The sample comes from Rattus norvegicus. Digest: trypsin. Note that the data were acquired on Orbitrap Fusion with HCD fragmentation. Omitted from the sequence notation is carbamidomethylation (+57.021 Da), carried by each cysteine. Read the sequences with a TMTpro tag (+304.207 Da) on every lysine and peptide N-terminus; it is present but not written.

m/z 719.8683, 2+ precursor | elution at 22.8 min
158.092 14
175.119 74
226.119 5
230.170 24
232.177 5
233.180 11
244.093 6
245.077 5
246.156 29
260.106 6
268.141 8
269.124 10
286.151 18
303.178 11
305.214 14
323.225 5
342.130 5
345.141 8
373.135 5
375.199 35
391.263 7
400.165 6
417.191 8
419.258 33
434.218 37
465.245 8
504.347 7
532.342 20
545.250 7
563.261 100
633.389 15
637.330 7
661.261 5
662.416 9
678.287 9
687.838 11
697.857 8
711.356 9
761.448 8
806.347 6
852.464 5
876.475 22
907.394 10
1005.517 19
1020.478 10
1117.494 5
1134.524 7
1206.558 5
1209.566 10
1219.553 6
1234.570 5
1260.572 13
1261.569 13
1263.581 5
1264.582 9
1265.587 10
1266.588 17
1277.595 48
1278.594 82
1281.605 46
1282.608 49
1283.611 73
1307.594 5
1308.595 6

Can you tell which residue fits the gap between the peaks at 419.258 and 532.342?
The spacing comes out at 113.084. That corresponds to leucine or isoleucine (L/I), residue mass 113.084.

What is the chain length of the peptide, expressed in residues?
A total of 9 residues.

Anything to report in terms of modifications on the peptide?
None.

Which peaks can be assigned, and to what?
y1-NH3: 158.092
y1: 175.119
internal QD: 244.093
internal DE: 245.077
internal MQ: 260.106
y2-NH3: 286.151
y2: 303.178
whole tag: 305.214
internal TQD: 345.141
internal QDE: 373.135
a1: 391.263
y3-NH3: 417.191
b1: 419.258
y3: 434.218
a2: 504.347
b2: 532.342
y4-H2O: 545.250
y4: 563.261
b3: 633.389
y5-NH3: 661.261
y5: 678.287
precursor-NH3^2: 711.356
b4: 761.448
y6: 806.347
b5: 876.475
y7: 907.394
b6: 1005.517
y8: 1020.478

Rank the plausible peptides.
NLTQDEMQR, 0.99